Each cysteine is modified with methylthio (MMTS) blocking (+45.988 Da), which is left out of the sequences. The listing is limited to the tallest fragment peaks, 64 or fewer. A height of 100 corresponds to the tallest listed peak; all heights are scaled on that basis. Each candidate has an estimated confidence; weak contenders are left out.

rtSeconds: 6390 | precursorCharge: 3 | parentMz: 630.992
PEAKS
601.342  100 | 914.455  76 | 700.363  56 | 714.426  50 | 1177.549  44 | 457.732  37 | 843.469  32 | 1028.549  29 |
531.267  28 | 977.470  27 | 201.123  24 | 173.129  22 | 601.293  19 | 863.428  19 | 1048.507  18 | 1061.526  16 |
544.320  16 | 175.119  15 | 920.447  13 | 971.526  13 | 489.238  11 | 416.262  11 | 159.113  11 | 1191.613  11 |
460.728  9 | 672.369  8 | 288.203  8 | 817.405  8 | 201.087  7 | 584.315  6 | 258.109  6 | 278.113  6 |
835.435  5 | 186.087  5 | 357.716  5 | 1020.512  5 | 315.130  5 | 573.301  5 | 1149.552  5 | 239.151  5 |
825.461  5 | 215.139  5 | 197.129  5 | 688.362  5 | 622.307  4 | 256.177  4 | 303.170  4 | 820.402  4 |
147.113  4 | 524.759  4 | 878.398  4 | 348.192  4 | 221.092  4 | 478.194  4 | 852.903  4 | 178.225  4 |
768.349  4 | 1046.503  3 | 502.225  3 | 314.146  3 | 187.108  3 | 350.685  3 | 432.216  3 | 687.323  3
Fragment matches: 175.12 (y1), 186.09 (internal-GQ), 201.09 (internal-AE), 221.09 (internal-YG), 239.15 (b2-NH3), 256.18 (b2), 258.11 (internal-GAE), 278.11 (internal-YGG), 288.20 (y2), 314.15 (internal-GQQ), 315.13 (internal-GGAE), 350.69 (b6²⁺), 357.72 (y6²⁺), 416.26 (y3), 432.22 (b7²⁺), 460.73 (b8²⁺), 489.24 (b9²⁺), 502.23 (b4), 524.76 (b10²⁺), 544.32 (y4), 573.30 (a5), 584.32 (y5-NH3), 601.29 (b5), 601.34 (y5), 672.37 (a6), 700.36 (b6), 714.43 (y6), 825.46 (y7-H2O), 835.44 (a7), 843.47 (y7), 863.43 (b7), 920.45 (b8), 971.53 (y9), 977.47 (b9), 1020.51 (a10), 1028.55 (y10), 1048.51 (b10), 1149.55 (a11), 1177.55 (b11), 1191.61 (y11)
Rank 1: VRPCVVYGGAEIGQQIR (prob. 0.99)
PTMs: only the fixed ones; Elemental formula: C81H135N25O23S2; Monoisotopic mass: 1889.9604 Da; Backbone bonds with an ion: 14 of 16; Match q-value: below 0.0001; Protein: ATP-dependent RNA helicase DDX3X (Ddx3x, Q62167); Taxon: Mus musculus; Precursor neutral mass: 1889.954 Da
Probable co-eluting peptide: SLFPENLQADK [z=2] - 147.11 (y1), 201.12 (b2), 348.19 (b3), 688.36 (y6), 817.41 (y7), 914.46 (y8), 1061.53 (y9)

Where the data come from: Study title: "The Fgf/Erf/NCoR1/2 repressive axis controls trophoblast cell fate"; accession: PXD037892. Sampled organism(s): Mus musculus. Sample details: strain: TSGFP trophoblast stem cell line; material: trophoblast stem cells; genotype: Tbl1x-3xFlag overexpression; treatment: PD0325901; dose: 3 µM; extract: anti-FLAG co-immunoprecipitation of nuclear extract, on-bead digest; method: Orbitrap Fusion Lumos. Enzyme: trypsin. MS2 fragmentation method: HCD.